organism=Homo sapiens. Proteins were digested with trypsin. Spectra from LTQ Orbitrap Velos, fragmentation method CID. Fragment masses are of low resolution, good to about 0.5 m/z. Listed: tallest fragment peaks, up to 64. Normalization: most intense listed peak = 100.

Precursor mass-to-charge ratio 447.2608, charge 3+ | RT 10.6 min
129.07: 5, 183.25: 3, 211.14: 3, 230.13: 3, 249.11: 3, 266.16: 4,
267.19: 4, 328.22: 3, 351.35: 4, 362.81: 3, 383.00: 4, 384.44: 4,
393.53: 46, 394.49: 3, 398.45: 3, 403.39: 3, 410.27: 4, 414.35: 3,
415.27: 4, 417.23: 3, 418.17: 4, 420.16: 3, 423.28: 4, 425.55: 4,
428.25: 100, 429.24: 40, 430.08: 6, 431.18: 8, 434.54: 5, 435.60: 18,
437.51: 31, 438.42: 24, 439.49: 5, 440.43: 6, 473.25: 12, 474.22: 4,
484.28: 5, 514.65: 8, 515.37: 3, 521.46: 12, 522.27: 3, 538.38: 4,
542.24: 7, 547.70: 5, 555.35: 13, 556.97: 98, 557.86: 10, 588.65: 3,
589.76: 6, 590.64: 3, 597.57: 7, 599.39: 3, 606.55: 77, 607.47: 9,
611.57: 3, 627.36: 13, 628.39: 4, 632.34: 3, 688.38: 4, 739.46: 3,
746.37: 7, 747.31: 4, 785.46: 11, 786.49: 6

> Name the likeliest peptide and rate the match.
KVAGGAAPSKPASAK (99%)

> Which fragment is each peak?
393.53: y8(2+) | 473.25: y5 | 474.22: y5 M+1 | 484.28: b6 | 521.46: y12(2+) | 555.35: b7 | 556.97: y13(2+) | 606.55: y14(2+) | 688.38: y7 | 739.46: b9 | 785.46: y8 | 786.49: y8 M+1

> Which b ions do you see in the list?
b6, b7 and b9.

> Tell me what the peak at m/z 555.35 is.
It is b7 at m/z 555.35: the first 7 residues (KVAGGAA), charge 1+.

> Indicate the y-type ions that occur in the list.
y5, y7, y8, y12, y13 and y14.